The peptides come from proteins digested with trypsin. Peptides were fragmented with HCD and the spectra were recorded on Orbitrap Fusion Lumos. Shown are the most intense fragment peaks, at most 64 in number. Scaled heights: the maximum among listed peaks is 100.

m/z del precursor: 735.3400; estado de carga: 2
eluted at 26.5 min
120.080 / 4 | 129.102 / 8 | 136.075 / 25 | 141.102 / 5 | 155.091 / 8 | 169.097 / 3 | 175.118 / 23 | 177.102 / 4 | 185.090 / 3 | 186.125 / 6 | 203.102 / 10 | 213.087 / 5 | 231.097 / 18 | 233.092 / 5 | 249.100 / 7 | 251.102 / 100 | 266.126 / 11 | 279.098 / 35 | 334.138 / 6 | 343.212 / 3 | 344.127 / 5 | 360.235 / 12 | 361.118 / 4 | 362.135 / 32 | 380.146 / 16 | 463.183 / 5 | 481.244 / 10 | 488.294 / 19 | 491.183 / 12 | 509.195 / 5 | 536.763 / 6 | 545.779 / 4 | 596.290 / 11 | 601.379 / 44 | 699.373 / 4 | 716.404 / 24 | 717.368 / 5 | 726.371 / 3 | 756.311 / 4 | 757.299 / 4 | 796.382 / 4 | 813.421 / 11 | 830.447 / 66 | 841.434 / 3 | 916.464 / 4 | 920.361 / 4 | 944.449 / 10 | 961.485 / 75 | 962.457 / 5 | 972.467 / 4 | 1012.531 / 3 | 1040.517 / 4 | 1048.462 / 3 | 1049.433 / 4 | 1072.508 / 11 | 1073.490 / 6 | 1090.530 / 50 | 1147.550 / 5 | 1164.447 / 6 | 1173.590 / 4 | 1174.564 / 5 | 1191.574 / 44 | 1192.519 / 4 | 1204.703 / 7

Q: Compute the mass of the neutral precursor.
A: With 1.00728 as the proton mass, (m/z − 1.00728) × 2 = 1468.665 Da.

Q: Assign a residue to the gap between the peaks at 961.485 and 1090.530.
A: The peaks are 129.045 apart, matching glutamate (E) with residue mass 129.043.

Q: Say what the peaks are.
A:
  175.118 y1 +R
  360.235 y2 +K[+57.0215]
  488.294 y3 +Q
  601.379 y4 +L
  716.404 y5 +D
  830.447 y6 +N
  961.485 y7 +M
  481.244 y7²⁺
  1090.530 y8 +E
  545.779 y8²⁺
  1191.574 y9 +T
  596.290 y9²⁺
  279.098 b2 +DY
  380.146 b3 +T
  509.195 b4 +E
  343.212 y2-NH3
  699.373 y5-NH3
  813.421 y6-NH3
  944.449 y7-NH3
  1072.508 y8-H2O
  1073.490 y8-NH3
  536.763 y8-H2O²⁺
  1174.564 y9-NH3
  362.135 b3-H2O
  491.183 b4-H2O
  251.102 a2
  203.102 internal TE-CO
  213.087 internal TE-H2O
  231.097 internal TE
  361.118 internal MND
  136.075 imm Y

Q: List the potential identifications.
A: DYTEMNDLQK[+57.0215]R
Reliability: high, 90%

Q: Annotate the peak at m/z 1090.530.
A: The signal at m/z 1090.530 corresponds to y8, namely the last 8 residues (EMNDLQKR), charge 1+.

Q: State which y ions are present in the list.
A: y1, y2, y3, y4, y5, y6, y7, y8 and y9.

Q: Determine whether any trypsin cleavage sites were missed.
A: No, none.

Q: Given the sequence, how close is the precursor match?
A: Since the calculated m/z is 735.3381, the error works out to +2.6 ppm.